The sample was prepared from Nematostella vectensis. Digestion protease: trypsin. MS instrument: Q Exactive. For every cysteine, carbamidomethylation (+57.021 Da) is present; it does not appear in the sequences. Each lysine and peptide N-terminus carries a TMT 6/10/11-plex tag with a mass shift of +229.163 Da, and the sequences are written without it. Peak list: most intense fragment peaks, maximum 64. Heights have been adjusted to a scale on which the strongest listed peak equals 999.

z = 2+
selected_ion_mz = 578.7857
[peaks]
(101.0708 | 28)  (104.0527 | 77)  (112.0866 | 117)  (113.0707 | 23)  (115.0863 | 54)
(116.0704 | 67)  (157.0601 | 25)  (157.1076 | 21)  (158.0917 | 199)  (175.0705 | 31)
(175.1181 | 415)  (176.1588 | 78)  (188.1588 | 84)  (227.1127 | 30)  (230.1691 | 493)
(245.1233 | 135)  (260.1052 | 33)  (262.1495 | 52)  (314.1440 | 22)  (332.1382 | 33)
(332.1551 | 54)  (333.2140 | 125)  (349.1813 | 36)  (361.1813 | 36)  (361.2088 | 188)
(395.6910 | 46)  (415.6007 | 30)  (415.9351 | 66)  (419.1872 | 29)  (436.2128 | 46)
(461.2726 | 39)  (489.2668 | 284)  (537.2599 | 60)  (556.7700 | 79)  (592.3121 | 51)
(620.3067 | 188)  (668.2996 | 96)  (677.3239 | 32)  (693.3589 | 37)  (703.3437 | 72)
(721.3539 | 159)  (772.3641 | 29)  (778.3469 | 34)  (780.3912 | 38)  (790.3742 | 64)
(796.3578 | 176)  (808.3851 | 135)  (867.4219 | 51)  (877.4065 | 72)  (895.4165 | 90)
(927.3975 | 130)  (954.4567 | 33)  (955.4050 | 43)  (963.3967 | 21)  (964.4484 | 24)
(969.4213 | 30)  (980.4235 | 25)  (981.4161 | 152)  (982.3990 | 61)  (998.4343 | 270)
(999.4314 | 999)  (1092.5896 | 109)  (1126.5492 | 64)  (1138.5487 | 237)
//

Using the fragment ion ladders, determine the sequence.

The 2+ precursor at m/z 578.7857 corresponds to a neutral mass of 1155.557 Da.

The y ladder begins at 19.018 (water plus a proton) and is read from the C-terminus:
y1 175.1181: +156.1003 = R
y2 262.1495: +87.0314 = S
y3 349.1813: +87.0318 = S
y4 436.2128: +87.0315 = S
y5 537.2599: +101.0471 = T
y6 668.2996: +131.0397 = M
y7 796.3578: +128.0582 = Q
How far from the last y ion to MH+? 360.21 = M with the terminal +229.16

b ions in order from the N-terminus, measured from a proton (1.007):
b1 361.2088: +360.2015 = M with the terminal +229.16
b2 489.2668: +128.0580 = Q
b3 620.3067: +131.0399 = M
b4 721.3539: +101.0472 = T
b5 808.3851: +87.0312 = S
b6 895.4165: +87.0314 = S
What is left from the last b ion to MH+ less water: 243.14 = a gap that could be R + S

This spectrum was matched to MQMTSSSR, which has a computed mass of 1155.558 Da.

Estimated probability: 0.99
Labelled peaks:
101.0708  immonium Q
104.0527  immonium M
112.0866  immonium R-NH3
157.0601  int. SS-H2O
157.1076  y1-H2O
158.0917  y1-NH3
175.0705  int. SS
175.1181  y1
230.1691  tag ion
245.1233  y2-NH3
260.1052  int. QM
262.1495  y2
332.1551  y3-NH3
333.2140  a1
349.1813  y3
361.2088  b1
419.1872  y4-NH3
436.2128  y4
461.2726  a2
489.2668  b2
537.2599  y5
592.3121  a3
620.3067  b3
668.2996  y6
693.3589  a4
703.3437  b4-H2O
721.3539  b4
778.3469  y7-H2O
780.3912  a5
790.3742  b5-H2O
796.3578  y7
808.3851  b5
867.4219  a6
877.4065  b6-H2O
895.4165  b6